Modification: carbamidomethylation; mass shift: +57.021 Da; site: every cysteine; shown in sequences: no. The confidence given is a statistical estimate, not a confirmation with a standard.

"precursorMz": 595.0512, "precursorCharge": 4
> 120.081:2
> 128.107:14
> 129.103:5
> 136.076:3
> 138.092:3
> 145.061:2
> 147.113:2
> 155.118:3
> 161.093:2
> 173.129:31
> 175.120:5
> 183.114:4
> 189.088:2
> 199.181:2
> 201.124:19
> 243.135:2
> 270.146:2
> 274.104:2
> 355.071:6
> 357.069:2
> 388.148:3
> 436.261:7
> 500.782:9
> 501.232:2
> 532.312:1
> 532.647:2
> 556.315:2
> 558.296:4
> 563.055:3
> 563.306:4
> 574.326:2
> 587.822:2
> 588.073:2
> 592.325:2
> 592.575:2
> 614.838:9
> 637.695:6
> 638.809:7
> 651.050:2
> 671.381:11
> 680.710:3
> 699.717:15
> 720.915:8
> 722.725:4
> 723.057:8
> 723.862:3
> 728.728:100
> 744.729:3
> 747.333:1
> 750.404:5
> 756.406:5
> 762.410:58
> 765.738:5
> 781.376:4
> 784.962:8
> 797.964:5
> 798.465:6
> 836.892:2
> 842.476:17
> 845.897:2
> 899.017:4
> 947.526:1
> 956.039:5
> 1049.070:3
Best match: YPIISIEDGLGERDWDGWKK
Match confidence: 90%
Alternatives: none in contention
Modified residues: none
Theoretical neutral mass: 2376.1750 Da
Precursor error: +0.3 ppm
Share of listed intensity explained: 7%
Backbone bonds with an ion: 6 of 19
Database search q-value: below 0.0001
Residues whose order the peaks leave open: Y1-S5, G9-L10, G11-K19
Marked peaks:
> 120.081:2 ?
> 128.107:14 ?
> 129.103:5 y1-H2O
> 136.076:3 imm. Y
> 138.092:3 ?
> 145.061:2 ?
> 147.113:2 y1
> 155.118:3 ?
> 161.093:2 ?
> 173.129:31 ?
> 175.120:5 ?
> 183.114:4 ?
> 189.088:2 ?
> 199.181:2 ?
> 201.124:19 ?
> 243.135:2 ?
> 270.146:2 ?
> 274.104:2 ?
> 355.071:6 ?
> 357.069:2 ?
> 388.148:3 ?
> 436.261:7 ?
> 500.782:9 ?
> 501.232:2 ?
> 532.312:1 ?
> 532.647:2 ?
> 556.315:2 b5-H2O
> 558.296:4 ?
> 563.055:3 ?
> 563.306:4 ?
> 574.326:2 b5
> 587.822:2 ?
> 588.073:2 ?
> 592.325:2 ?
> 592.575:2 ?
> 614.838:9 ?
> 637.695:6 ?
> 638.809:7 y10 2+
> 651.050:2 ?
> 671.381:11 ?
> 680.710:3 ?
> 699.717:15 ?
> 720.915:8 ?
> 722.725:4 ?
> 723.057:8 ?
> 723.862:3 y12 2+
> 728.728:100 ?
> 744.729:3 ?
> 747.333:1 ?
> 750.404:5 ?
> 756.406:5 ?
> 762.410:58 ?
> 765.738:5 ?
> 781.376:4 y13 2+
> 784.962:8 ?
> 797.964:5 ?
> 798.465:6 ?
> 836.892:2 y14-H2O 2+
> 842.476:17 ?
> 845.897:2 y14 2+
> 899.017:4 ?
> 947.526:1 ?
> 956.039:5 ?
> 1049.070:3 ?

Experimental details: Recorded for this sample: organism: mouse cecal microbiota; treatment: 100% U-13C glucose labelling; medium: deoxygenated M9 medium with 0.3 g/L sodium thioglycolate; setting: anaerobic incubation. Digestion of the proteins employed trypsin. The peptide ions were fragmented by HCD; the mass spectrometer was Orbitrap Fusion Lumos.